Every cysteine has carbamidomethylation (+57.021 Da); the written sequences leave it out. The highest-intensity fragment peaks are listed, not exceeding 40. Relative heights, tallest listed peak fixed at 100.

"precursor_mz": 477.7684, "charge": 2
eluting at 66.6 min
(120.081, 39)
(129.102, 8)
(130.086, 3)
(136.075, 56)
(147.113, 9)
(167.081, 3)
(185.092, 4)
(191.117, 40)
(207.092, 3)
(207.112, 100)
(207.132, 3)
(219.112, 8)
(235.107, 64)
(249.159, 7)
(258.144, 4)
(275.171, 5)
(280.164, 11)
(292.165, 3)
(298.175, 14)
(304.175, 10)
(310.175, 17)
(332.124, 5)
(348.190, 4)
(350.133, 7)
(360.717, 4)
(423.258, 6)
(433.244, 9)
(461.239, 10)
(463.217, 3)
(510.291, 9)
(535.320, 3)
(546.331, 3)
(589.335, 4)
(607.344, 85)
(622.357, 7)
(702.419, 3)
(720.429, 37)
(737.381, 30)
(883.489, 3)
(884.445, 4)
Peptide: AYLPSLYK (prob. 0.99)
Calculated mass: 953.5222 Da; Precursor error: +0.0 ppm; Matched intensity: 74%; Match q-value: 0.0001; Measured neutral mass: 953.522 Da
Ion assignments: {"y1-H2O": 129.102, "y1-NH3": 130.086, "Imm-Y": 136.075, "y1": 147.113, "internal-PS-H2O": 167.081, "internal-PS": 185.092, "a2": 207.112, "b2": 235.107, "internal-LPS-H2O": 280.164, "y2-H2O": 292.165, "internal-LPS": 298.175, "y5++": 304.175, "y2": 310.175, "b3": 348.190, "y6++": 360.717, "y3": 423.258, "y7-H2O++": 433.244, "internal-YLPS": 461.239, "y4": 510.291, "y5-H2O": 589.335, "y5": 607.344, "y6-H2O": 702.419, "y6": 720.429, "y7": 883.489}
Probable co-eluting peptide: AFDSFLQK, charge 2, m/z 478.25; its peaks: b2 219.112, y2 275.171, y4 535.320, y5 622.357, y6 737.381, y7 884.445

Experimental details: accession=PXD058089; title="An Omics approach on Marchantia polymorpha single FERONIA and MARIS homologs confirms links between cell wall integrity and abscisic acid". Taxonomy: Marchantia polymorpha. Experimental condition: run type: fraction series; material: thallus with rhizoids; pooled conditions: Tak-1, Tak-2, Mpfer-1, Mpmri-1; extract: strong cation exchange fractionation; fraction: SCX fraction 7. enzyme=trypsin. Run on Q Exactive Plus, fragmented with HCD.